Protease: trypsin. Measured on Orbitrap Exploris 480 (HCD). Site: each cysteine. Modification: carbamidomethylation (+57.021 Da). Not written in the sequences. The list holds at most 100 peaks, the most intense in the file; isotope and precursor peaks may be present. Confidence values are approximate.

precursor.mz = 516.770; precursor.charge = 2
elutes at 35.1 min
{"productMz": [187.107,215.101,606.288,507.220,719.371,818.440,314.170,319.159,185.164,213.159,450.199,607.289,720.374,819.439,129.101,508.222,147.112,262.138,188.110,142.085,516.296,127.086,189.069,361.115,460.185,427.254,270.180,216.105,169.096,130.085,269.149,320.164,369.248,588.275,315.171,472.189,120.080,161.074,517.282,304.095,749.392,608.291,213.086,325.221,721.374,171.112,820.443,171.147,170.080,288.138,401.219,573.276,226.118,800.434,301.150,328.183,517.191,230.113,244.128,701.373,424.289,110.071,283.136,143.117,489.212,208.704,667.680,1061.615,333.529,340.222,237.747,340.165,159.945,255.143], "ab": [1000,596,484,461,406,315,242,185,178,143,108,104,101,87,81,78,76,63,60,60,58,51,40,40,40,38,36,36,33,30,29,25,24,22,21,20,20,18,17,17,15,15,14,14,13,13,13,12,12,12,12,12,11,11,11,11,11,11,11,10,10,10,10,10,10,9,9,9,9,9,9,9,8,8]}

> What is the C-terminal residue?
Lysine (K).

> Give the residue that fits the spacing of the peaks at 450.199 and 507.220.
The spacing of 57.021 matches glycine (G), whose residue mass is 57.021.

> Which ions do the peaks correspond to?
147.11 y1 +K; 262.14 y2 +D; 319.16 y3 +G; 450.20 y4 +M; 507.22 y5 +G; 606.29 y6 +V; 719.37 y7 +L; 818.44 y8 +V; 215.10 b2 +DV; 314.17 b3 +V; 427.25 b4 +L; 129.10 y1-H2O; 130.09 y1-NH3; 244.13 y2-H2O; 301.15 y3-H2O; 489.21 y5-H2O; 588.28 y6-H2O; 800.43 y8-H2O; 187.11 a2; 161.07 int GM-CO; 185.16 int VL-CO; 189.07 int GM; 213.16 int VL; 270.18 int LVG; 288.14 int VGM; 304.10 int MGD; 361.12 int GMGD; 369.25 int VLVG; 401.22 int LVGM; 188.11 a2 isotope; 216.11 b2 isotope; 315.17 b3 isotope; 320.16 y3 isotope; 508.22 y5 isotope; 607.29 y6 isotope; 608.29 y6 2nd isotope; 720.37 y7 isotope; 721.37 y7 2nd isotope; 819.44 y8 isotope; 820.44 y8 2nd isotope

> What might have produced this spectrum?
DVVLVGMGDK (confidence 99%)

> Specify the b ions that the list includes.
b2, b3 and b4.